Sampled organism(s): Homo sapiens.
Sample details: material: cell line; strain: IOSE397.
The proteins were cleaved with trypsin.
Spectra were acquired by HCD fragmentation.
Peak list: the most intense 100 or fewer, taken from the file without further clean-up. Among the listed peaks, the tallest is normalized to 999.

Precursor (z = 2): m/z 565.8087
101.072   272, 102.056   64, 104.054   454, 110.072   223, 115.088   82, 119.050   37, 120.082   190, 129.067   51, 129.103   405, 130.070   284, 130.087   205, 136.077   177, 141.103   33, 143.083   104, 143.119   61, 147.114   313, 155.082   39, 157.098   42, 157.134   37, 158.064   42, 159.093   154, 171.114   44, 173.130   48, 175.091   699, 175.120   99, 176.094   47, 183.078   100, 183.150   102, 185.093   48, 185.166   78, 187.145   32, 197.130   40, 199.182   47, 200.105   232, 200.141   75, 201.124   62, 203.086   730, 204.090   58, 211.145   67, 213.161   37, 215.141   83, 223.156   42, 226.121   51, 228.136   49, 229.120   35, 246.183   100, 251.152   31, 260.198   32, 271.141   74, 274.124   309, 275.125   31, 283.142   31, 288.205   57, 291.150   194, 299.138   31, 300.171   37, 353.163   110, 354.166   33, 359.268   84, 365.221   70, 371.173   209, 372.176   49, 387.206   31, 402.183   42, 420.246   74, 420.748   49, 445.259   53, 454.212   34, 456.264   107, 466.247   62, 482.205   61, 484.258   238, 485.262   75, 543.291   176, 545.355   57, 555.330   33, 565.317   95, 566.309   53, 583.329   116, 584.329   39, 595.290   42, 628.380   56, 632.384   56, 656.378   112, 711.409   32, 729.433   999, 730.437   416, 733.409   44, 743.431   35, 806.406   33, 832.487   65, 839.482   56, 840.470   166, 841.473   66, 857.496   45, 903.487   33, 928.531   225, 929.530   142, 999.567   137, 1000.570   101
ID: MAAQPSWLVK (prob. 0.99)
Molecular formula: C52H83N13O13S
Calculated monoisotopic mass: 1129.5954 Da
Precursor mass error: +6.6 ppm
Intensity explained: 69%
From protein: Dermatan-sulfate epimerase (DSE, Q9UL01)
Taxon: Homo sapiens
Precursor neutral mass: 1129.603 Da
Order not fixed by the main ion series: S6-W7
Peaks accounted for: 101.072 = Q immonium; 104.054 = M immonium; 115.088 = AA-CO internal; 129.103 = y(1)-H2O; 130.087 = y(1)-NH3; 143.083 = AA internal; 147.114 = y(1); 157.098 = PS-CO internal; 159.093 = W immonium; 175.091 = a(2); 176.094 = a(2) 13C; 185.093 = PS internal; 185.166 = LV-CO internal; 200.105 = AQ internal; 203.086 = b(2); 204.090 = b(2) 13C; 213.161 = LV internal; 226.121 = QP internal; 246.183 = y(2); 271.141 = AAQ internal; 274.124 = b(3); 275.125 = b(3) 13C; 300.171 = WL internal; 353.163 = PSW-H2O internal; 354.166 = PSW-H2O internal 13C; 359.268 = y(3); 365.221 = y(6) 2+; 371.173 = PSW internal; 372.176 = PSW internal 13C; 387.206 = SWL internal; 402.183 = b(4); 420.246 = y(7)-H2O 2+; 420.748 = y(7)-H2O 2+ 13C; 482.205 = b(5)-NH3; 484.258 = PSWL internal; 485.262 = PSWL internal 13C; 583.329 = PSWLV internal; 584.329 = PSWLV internal 13C; 632.384 = y(5); 729.433 = y(6); 730.437 = y(6) 13C; 839.482 = y(7)-H2O; 840.470 = y(7)-NH3; 841.473 = y(7)-NH3 13C; 857.496 = y(7); 928.531 = y(8); 929.530 = y(8) 13C; 999.567 = y(9); 1000.570 = y(9) 13C